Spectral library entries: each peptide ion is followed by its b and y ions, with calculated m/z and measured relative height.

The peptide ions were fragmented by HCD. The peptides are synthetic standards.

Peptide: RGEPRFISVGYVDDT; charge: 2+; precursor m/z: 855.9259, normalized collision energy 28
- 343.17:0.29 b3
- 681.37:0.05 b12(2+)
- 738.88:0.76 b13(2+)
- 796.40:1.00 b14(2+)
- 1368.68:0.14 y12

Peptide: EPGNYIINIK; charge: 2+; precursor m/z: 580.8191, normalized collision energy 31
- 147.11:0.23 y1
- 227.10:0.02 b2
- 260.20:0.19 y2
- 374.24:0.60 y3
- 487.32:1.00 y4
- 516.30:0.25 y9(2+)
- 600.41:0.71 y5
- 763.47:0.49 y6
- 877.51:0.05 y7
- 934.54:0.21 y8

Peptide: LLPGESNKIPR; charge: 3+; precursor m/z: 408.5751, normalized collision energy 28
- 175.12:0.02 y1
- 227.18:0.09 b2
- 272.17:0.16 y2
- 357.72:0.02 y6(2+)
- 385.26:0.06 y3
- 422.24:0.02 y7(2+)
- 450.75:0.14 y8(2+)
- 499.27:1.00 y9(2+)
- 513.35:0.03 y4
- 555.82:0.02 y10(2+)
- 627.39:0.02 y5
- 714.43:0.05 y6
- 843.47:0.02 y7
- 900.49:0.06 y8

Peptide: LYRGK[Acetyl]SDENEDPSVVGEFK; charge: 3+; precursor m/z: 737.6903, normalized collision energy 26
- 147.11:0.02 y1
- 277.15:0.02 b2
- 294.18:0.09 y2
- 431.74:0.50 y8(2+)
- 433.26:0.04 b3
- 480.25:0.15 y4
- 489.25:0.05 y9(2+)
- 496.25:0.06 b8(2+)
- 553.27:0.16 b9(2+)
- 553.77:0.04 y10(2+)
- 579.31:0.18 y5
- 617.79:0.21 b10(2+)
- 660.38:0.13 b5
- 675.30:0.26 b11(2+)
- 678.38:0.08 y6
- 747.41:0.08 b6
- 765.41:0.13 y7
- 816.88:0.01 b14(2+)
- 862.47:1.00 y8
- 959.44:0.02 b17(2+)
- 977.49:0.28 y9
- 991.48:0.17 b8
- 1049.49:0.01 y18(2+)
- 1105.53:0.08 b9
- 1106.54:0.10 y10
- 1220.58:0.05 y11
- 1234.57:0.06 b10
- 1349.62:0.21 y12

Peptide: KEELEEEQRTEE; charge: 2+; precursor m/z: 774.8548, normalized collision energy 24
- 148.06:0.03 y1
- 258.14:0.12 b2
- 378.15:0.06 y3
- 387.19:0.17 b3
- 500.27:0.17 b4
- 534.25:0.13 y4
- 586.28:0.16 b9(2+)
- 629.31:0.19 b5
- 636.81:0.18 b10(2+)
- 662.31:0.33 y5
- 701.33:1.00 b11(2+)
- 710.81:0.10 y11(2+)
- 758.36:0.13 b6
- 791.35:0.24 y6
- 887.40:0.14 b7
- 920.40:0.28 y7
- 1015.46:0.05 b8
- 1049.44:0.28 y8
- 1162.52:0.17 y9
- 1291.56:0.22 y10
- 1420.61:0.14 y11

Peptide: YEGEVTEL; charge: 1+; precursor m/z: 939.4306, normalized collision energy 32
- 261.14:0.06 y2
- 293.11:1.00 b2
- 350.13:0.70 b3
- 362.19:0.09 y3
- 479.18:0.61 b4
- 578.25:0.06 b5
- 679.29:0.04 b6
- 808.34:0.02 b7

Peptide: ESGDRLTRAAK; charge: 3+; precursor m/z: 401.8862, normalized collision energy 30
- 147.11:0.12 y1
- 217.08:0.02 b2
- 218.15:0.03 y2
- 273.67:0.02 y5(2+)
- 289.19:0.03 y3
- 330.21:0.03 y6(2+)
- 408.26:0.25 y7(2+)
- 445.29:0.02 y4
- 458.24:0.01 b8(2+)
- 465.78:0.06 y8(2+)
- 493.75:0.06 b9(2+)
- 494.29:0.60 y9(2+)
- 529.27:1.00 b10(2+)
- 537.80:0.83 y10(2+)
- 546.34:0.05 y5
- 659.42:0.02 y6

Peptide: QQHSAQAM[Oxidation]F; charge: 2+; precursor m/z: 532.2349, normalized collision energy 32
- 166.09:0.56 y1
- 257.12:0.06 b2
- 313.12:0.61 y2
- 340.66:0.61 b6(2+)
- 376.18:0.82 b7(2+)
- 384.16:0.18 y3
- 394.18:0.15 b3
- 481.22:0.08 b4
- 552.25:0.37 b5
- 680.31:0.45 b6
- 751.35:1.00 b7
- 898.38:0.13 b8

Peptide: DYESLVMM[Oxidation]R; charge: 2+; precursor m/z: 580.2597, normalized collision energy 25
- 175.12:0.09 y1
- 279.10:0.69 b2
- 322.15:0.14 y2
- 333.18:0.04 y5(2+)
- 408.14:0.26 b3
- 441.21:0.08 y7(2+)
- 453.19:0.62 y3
- 495.17:0.12 b4
- 522.75:0.03 y8(2+)
- 552.26:0.69 y4
- 608.26:0.08 b5
- 665.35:0.35 y5
- 707.32:0.02 b6
- 752.38:1.00 y6
- 838.37:0.03 b7
- 881.42:0.74 y7

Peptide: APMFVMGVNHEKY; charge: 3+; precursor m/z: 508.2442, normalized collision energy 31
- 169.10:0.60 b2
- 182.08:0.35 y1
- 288.64:0.12 y4(2+)
- 300.14:0.13 b3
- 310.18:0.21 y2
- 345.66:0.12 y5(2+)
- 395.20:0.12 y6(2+)
- 423.71:0.17 y7(2+)
- 439.22:0.13 y3
- 447.21:0.08 b4
- 489.23:0.60 y8(2+)
- 538.76:0.58 y9(2+)
- 546.27:0.08 b5
- 576.28:0.23 y4
- 607.28:0.02 b11(2+)
- 612.30:1.00 y10(2+)
- 677.82:0.62 y11(2+)
- 690.32:0.38 y5
- 726.34:0.15 y12(2+)
- 734.34:0.06 b7
- 789.39:0.08 y6
- 846.41:0.77 y7
- 977.45:0.87 y8
- 1076.52:0.33 y9
- 1223.59:0.10 y10